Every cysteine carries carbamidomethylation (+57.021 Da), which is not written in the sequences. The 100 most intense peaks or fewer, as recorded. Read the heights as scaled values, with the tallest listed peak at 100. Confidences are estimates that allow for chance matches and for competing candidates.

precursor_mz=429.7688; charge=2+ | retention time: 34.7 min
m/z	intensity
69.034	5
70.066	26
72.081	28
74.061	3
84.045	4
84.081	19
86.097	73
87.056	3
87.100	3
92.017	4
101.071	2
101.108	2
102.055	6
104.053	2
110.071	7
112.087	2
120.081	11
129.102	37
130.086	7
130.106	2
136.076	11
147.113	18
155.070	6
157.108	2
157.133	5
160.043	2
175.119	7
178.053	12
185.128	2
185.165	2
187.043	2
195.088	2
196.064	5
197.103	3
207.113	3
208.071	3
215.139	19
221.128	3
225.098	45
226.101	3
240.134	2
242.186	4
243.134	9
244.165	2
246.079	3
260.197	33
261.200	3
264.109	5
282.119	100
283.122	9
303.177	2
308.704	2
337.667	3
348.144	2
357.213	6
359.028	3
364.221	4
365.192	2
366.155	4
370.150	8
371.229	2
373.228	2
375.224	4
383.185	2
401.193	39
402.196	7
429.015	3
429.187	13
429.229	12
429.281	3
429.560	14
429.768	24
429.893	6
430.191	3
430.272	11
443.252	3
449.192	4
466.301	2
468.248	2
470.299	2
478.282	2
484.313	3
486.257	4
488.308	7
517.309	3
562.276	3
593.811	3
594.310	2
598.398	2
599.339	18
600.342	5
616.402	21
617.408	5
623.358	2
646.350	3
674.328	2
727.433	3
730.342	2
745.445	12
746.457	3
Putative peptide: LEKIDLK
ID confidence: probable
Other possibilities: IEKLDIK (outside chance)
Mods: none; Calculated mass: 857.5222 Da; Intensity explained: 44%; Cleavages seen: 6 of 6; Measured neutral mass: 857.523 Da; Termini: one end was not made by the enzyme; Order not shown by the fragments: none
Fragment assignments for the leading candidate: 147.113 (y1 +K); 260.197 (y2 +L); 375.224 (y3 +D); 488.308 (y4 +I); 616.402 (y5 +K); 308.704 (y5^2+); 745.445 (y6 +E); 373.228 (y6^2+); 243.134 (b2 +LE); 371.229 (b3 +K); 484.313 (b4 +I); 599.339 (b5 +D); 129.102 (y1-H2O); 130.086 (y1-NH3); 242.186 (y2-H2O); 357.213 (y3-H2O); 470.299 (y4-H2O); 598.398 (y5-H2O); 727.433 (y6-H2O); 364.221 (y6-H2O^2+); 466.301 (b4-H2O); 215.139 (a2); 429.768 (precursor^2+); 486.257 (int. EKID); 84.045 (imm(E-H2O)); 84.081 (imm(K-NH3)); 86.097 (imm(L/I)); 101.108 (imm(K)); 102.055 (imm(E)); 87.100 (imm(L/I) 13C); 130.106 (y1-H2O 13C); 261.200 (y2 13C); 430.272 (precursor^2+ 13C); 600.342 (b5 13C); 617.408 (y5 13C)

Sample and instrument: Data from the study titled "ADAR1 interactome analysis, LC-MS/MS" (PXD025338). Material from Homo sapiens was analysed. Sample conditions: strain: HEK-293T; material: cells. The digestion used trypsin. Acquisition: HCD on Q Exactive.